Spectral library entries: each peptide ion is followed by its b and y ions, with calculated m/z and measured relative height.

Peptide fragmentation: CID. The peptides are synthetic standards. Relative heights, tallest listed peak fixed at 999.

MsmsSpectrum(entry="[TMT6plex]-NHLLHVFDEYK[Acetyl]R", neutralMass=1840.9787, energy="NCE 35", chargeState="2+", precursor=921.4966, peaks={344.2131: (180, "b_1"), 345.2245: (80, "y_2"), 472.2874: (30, "b_6^2"), 481.2720: (320, "b_2"), 508.2878: (200, "y_3"), 545.8216: (30, "b_7^2"), 568.2802: (10, "y_8^2"), 594.3561: (480, "b_3"), 603.3351: (60, "b_8^2"), 637.3304: (999, "y_4"), 681.3643: (20, "y_10^2"), 707.4402: (410, "b_4"), 749.3880: (50, "b_10^2"), 752.3574: (90, "y_5"), 834.4408: (150, "b_11^2"), 844.4991: (569, "b_5"), 899.4258: (320, "y_6"), 943.5675: (180, "b_6"), 998.4942: (190, "y_7"), 1090.6359: (40, "b_7"), 1135.5531: (440, "y_8"), 1205.6628: (460, "b_8"), 1248.6372: (240, "y_9"), 1334.7054: (50, "b_9"), 1361.7212: (60, "y_10"), 1497.7688: (20, "b_10"), 1498.7802: (90, "y_11"), 1667.8743: (30, "b_11")})

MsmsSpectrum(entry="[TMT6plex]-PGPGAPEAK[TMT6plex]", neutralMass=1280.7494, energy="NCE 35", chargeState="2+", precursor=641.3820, peaks={327.2230: (10, "b_1"), 337.2077: (10, "y_4^2"), 376.2757: (240, "y_1"), 384.2444: (300, "b_2"), 401.2370: (10, "y_6^2"), 447.3128: (480, "y_2"), 449.7634: (40, "y_7^2"), 478.2741: (20, "y_8^2"), 481.2972: (30, "b_3"), 538.3187: (190, "b_4"), 576.3555: (50, "y_3"), 609.3558: (999, "b_5"), 673.4082: (989, "y_4"), 706.4086: (30, "b_6"), 744.4453: (150, "y_5"), 801.4668: (70, "y_6"), 835.4511: (380, "b_7"), 898.5195: (529, "y_7"), 906.4882: (120, "b_8"), 955.5410: (170, "y_8")})

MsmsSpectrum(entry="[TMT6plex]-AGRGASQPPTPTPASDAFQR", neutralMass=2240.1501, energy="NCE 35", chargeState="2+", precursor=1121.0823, peaks={450.2459: (10, "y_3"), 514.3299: (40, "b_3"), 521.2831: (659, "y_4"), 571.3514: (10, "b_4"), 625.3462: (20, "b_11^2"), 636.3100: (20, "y_5"), 642.3885: (20, "b_5"), 723.3420: (20, "y_6"), 729.4205: (70, "b_6"), 794.3792: (10, "y_7"), 857.4791: (330, "b_7"), 860.9444: (110, "b_16^2"), 864.4210: (30, "y_17^2"), 891.4319: (70, "y_8"), 896.4630: (20, "b_17^2"), 942.4716: (30, "y_18^2"), 954.5319: (20, "b_8"), 969.9972: (40, "b_18^2"), 970.9823: (50, "y_19^2"), 992.4796: (10, "y_9"), 1034.0265: (80, "b_19^2"), 1051.5846: (10, "b_9"), 1089.5323: (190, "y_10"), 1152.6323: (60, "b_10"), 1190.5801: (20, "y_11"), 1287.6328: (30, "y_12"), 1350.7328: (70, "b_12"), 1384.6855: (440, "y_13"), 1512.7441: (20, "y_14"), 1518.8226: (20, "b_14"), 1599.7761: (40, "y_15"), 1605.8546: (30, "b_15"), 1670.8132: (20, "y_16"), 1720.8816: (999, "b_16"), 1727.8347: (110, "y_17"), 1791.9187: (20, "b_17"), 1938.9871: (20, "b_18")})

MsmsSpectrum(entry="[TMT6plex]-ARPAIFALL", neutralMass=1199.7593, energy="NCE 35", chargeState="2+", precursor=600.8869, peaks={245.1860: (30, "y_2"), 369.7448: (20, "b_5^2"), 443.2790: (110, "b_6^2"), 457.3084: (20, "b_2"), 478.7976: (659, "b_7^2"), 535.3396: (999, "b_8^2"), 738.4824: (40, "b_5"), 744.4655: (10, "y_7"), 885.5508: (50, "b_6"), 956.5879: (190, "b_7"), 1069.6720: (30, "b_8")})

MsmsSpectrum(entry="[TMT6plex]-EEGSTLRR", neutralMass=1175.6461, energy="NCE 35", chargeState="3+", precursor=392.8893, peaks={166.1137: (25, "y_2^2"), 175.1190: (345, "y_1"), 222.6557: (37, "y_3^2"), 273.1795: (86, "y_4^2"), 331.2201: (123, "y_2"), 345.2063: (999, "y_6^2"), 359.2128: (333, "b_1"), 409.7276: (222, "y_7^2"), 444.3041: (62, "y_3"), 488.2554: (728, "b_2"), 501.7745: (715, "b_7^2"), 545.3518: (247, "y_4"), 632.3839: (111, "y_5"), 689.4053: (12, "y_6"), 733.3566: (74, "b_5"), 846.4406: (49, "b_6")})

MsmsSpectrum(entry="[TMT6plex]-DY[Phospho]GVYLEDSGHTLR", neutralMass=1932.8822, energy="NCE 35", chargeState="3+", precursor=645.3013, peaks={263.6584: (30, "y_4^2"), 288.2030: (310, "y_2"), 292.1692: (50, "y_5^2"), 335.6852: (200, "y_6^2"), 345.1971: (130, "b_1"), 389.2507: (190, "y_3"), 393.1987: (90, "y_7^2"), 457.7200: (170, "y_8^2"), 514.2620: (460, "y_9^2"), 526.3096: (170, "y_4"), 583.3311: (330, "y_5"), 588.2268: (500, "b_2"), 595.7936: (729, "y_10^2"), 670.3631: (460, "y_6"), 673.8386: (60, "y_12^2"), 744.3167: (799, "b_4"), 773.3267: (170, "b_11^2"), 785.3900: (649, "y_7"), 795.3534: (60, "y_13^2"), 823.8505: (90, "b_12^2"), 880.3925: (400, "b_13^2"), 907.3800: (999, "b_5"), 914.4326: (699, "y_8"), 1020.4641: (200, "b_6"), 1027.5167: (170, "y_9"), 1149.5067: (80, "b_7"), 1190.5801: (20, "y_10"), 1264.5336: (100, "b_8"), 1408.5872: (10, "b_10")})

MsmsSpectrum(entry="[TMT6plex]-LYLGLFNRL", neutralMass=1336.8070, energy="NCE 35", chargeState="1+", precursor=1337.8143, peaks={506.3176: (270, "b_2"), 619.4017: (340, "b_3"), 662.3984: (30, "y_5"), 676.4232: (549, "b_4"), 719.4199: (90, "y_6"), 789.5072: (669, "b_5"), 832.5040: (50, "y_7"), 936.5756: (430, "b_6"), 995.5673: (150, "y_8"), 1050.6185: (470, "b_7"), 1206.7196: (999, "b_8")})